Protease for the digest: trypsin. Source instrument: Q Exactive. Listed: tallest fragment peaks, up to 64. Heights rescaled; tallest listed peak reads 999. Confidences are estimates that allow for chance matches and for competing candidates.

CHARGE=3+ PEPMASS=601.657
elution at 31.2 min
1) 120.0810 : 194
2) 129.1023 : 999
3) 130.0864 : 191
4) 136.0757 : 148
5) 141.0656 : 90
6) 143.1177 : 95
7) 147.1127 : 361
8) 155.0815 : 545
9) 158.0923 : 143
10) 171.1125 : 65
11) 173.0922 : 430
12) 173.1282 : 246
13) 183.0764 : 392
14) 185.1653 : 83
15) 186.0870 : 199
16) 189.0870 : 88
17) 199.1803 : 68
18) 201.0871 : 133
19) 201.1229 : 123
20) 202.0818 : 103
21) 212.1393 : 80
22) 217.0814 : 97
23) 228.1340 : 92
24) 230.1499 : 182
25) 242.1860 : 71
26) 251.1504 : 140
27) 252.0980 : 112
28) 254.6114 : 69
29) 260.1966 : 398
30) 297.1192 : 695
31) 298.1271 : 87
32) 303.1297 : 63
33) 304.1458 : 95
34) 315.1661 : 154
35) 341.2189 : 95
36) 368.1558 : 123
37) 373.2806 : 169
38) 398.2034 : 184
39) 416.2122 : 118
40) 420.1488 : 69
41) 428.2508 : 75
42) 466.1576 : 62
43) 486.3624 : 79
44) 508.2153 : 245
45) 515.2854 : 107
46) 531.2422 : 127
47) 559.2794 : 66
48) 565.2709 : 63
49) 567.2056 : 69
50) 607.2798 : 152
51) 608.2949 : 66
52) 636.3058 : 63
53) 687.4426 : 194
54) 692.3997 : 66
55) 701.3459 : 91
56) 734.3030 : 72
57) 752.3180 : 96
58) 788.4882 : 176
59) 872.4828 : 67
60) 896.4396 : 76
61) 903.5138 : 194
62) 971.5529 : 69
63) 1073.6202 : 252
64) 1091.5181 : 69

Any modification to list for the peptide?
No, nothing to report.

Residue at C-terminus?
Lysine, K.

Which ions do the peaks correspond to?
147.1127 [y1] | 260.1966 [y2] | 373.2806 [y3] | 486.3624 [y4] | 687.4426 [y6] | 788.4882 [y7] | 903.5138 [y8] | 1073.6202 [y10] | 201.0871 [b2] | 129.1023 [y1-H2O] | 130.0864 [y1-NH3] | 242.1860 [y2-H2O] | 183.0764 [b2-H2O] | 297.1192 [b3-H2O] | 368.1558 [b4-H2O] | 173.0922 [a2] | 303.1297 [int(TSN)] | 315.1661 [int(SNL)] | 341.2189 [int(NLI)] | 416.2122 [int(ADTK)] | 428.2508 [int(SNLI)]

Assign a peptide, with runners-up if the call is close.
EANADTKGLDTSNLIIK
Estimated confidence: very strong

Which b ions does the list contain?
b2.

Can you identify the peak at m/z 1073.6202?
m/z 1073.6202 is assigned as y10, that is, the last 10 residues (GLDTSNLIIK), charge 1+.